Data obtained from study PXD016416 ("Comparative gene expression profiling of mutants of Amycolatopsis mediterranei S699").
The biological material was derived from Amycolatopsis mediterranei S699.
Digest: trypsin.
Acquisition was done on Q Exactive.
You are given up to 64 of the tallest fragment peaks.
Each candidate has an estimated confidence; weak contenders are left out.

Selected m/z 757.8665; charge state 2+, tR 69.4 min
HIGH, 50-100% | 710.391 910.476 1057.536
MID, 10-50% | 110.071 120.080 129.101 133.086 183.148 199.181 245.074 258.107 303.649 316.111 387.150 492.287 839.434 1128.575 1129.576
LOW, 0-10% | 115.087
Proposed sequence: AADEAFAEFAGFLR
Certainty: 99%
Modified residues: none | Theoretical neutral mass: 1513.7201 Da | Precursor error: -1.1 ppm | Source protein: DUF885 domain-containing protein (RAM_11845, A0A9R0U7N8) | Location: 196-209 | Protein's organism: Amycolatopsis mediterranei | Precursor neutral mass: 1513.718 Da | Residues the ladder does not order: A1-D3, F9-A10, G11-R14
Fragment matches:
115.087  a(2)
120.080  imm(F)
245.074  internal DE
258.107  b(3)
316.111  internal ADE
387.150  b(4)
492.287  y(4)
710.391  y(6)
839.434  y(7)
910.476  y(8)
1057.536  y(9)
1128.575  y(10)